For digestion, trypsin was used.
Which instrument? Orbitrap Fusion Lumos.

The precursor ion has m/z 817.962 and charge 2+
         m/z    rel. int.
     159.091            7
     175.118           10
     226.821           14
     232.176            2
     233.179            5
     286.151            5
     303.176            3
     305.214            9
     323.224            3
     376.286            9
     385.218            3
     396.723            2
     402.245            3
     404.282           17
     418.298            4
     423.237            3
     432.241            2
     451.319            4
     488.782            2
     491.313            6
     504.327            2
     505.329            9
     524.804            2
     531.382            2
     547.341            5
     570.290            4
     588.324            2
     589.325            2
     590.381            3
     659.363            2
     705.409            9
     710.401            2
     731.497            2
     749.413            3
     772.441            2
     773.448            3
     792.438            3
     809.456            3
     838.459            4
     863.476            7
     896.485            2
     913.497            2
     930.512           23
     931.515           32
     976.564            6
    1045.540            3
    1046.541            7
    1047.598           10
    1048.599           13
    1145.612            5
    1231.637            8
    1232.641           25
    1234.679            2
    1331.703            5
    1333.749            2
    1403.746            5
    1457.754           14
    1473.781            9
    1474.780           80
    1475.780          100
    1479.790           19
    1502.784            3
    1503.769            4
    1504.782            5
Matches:
  [+304.2071]-VSVDSALAWVQR	confident, 99%
Elemental formula: C67[13C]7H120N18[15N]2O21; Cleavages seen: 11 of 11; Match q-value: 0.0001; Neutral mass: 1633.909 Da; Order taken from the database: none
Ion assignments:
m/z 175.12: y1+
m/z 303.18: y2+
m/z 402.25: y3+
m/z 588.32: y4+
m/z 659.36: y5+
m/z 772.44: y6+
m/z 930.51: y8+
m/z 1045.54: y9+
m/z 1231.64: y11+
m/z 404.28: b1+
m/z 491.31: b2+
m/z 590.38: b3+
m/z 705.41: b4+
m/z 792.44: b5+
m/z 863.48: b6+
m/z 976.56: b7+
m/z 1047.60: b8+
m/z 286.15: y2-NH3+
m/z 385.22: y3-NH3+
m/z 376.29: a1+
m/z 159.09: imm W
m/z 305.21: intact tag